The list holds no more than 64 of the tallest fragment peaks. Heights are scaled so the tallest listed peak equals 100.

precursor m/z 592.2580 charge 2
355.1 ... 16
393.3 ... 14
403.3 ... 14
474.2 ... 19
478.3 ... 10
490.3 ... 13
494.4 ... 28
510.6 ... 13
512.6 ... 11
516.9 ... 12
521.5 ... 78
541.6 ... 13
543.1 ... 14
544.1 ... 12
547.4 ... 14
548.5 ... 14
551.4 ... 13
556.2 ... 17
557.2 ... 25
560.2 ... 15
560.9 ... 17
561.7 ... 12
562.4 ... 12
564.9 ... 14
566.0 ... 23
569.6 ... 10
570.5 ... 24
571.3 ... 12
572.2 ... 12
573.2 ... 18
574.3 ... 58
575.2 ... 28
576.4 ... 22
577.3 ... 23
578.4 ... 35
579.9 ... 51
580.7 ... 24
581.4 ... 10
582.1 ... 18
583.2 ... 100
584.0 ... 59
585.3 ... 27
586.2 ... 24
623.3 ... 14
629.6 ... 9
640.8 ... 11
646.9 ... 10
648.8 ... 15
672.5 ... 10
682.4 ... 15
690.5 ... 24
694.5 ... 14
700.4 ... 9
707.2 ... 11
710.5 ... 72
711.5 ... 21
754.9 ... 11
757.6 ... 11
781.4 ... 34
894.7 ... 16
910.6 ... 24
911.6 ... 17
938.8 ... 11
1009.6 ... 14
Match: AAMEASETM[Oxidation]AR [secure, 99%]
Molecular formula: C45H78N14O19S2
Calculated monoisotopic mass: 1182.5009 Da
Mass error: +0.5 ppm
Matched intensity: 35%
Backbone bonds with an ion: 8 of 10
Order not fixed by the main ion series: M9-A10
Fragment matches:
583.2: prec-H2O++
521.5: y_9++
710.5: y_6
781.4: y_7
494.4: y_4
690.5: b_7
910.6: y_8
711.5: y_6 isotope
474.2: b_5
911.6: y_8 isotope
403.3: b_4
1009.6: b_10
623.3: y_5
393.3: y_3
672.5: b_7-H2O

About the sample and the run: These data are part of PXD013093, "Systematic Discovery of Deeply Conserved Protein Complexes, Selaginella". Material from Selaginella moellendorffii was analysed. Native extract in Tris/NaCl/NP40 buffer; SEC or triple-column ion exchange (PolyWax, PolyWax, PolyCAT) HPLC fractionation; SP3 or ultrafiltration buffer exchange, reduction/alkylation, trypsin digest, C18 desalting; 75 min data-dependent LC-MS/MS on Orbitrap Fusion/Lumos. Sample conditions: run type: fraction series; material: green tissue; extract: native protein extract, size exclusion chromatography; fraction: SEC fraction 26. Protease for the digest: trypsin. The peptides were measured on Orbitrap Fusion Lumos. MS2 resolution: low (0.5 m/z tolerance).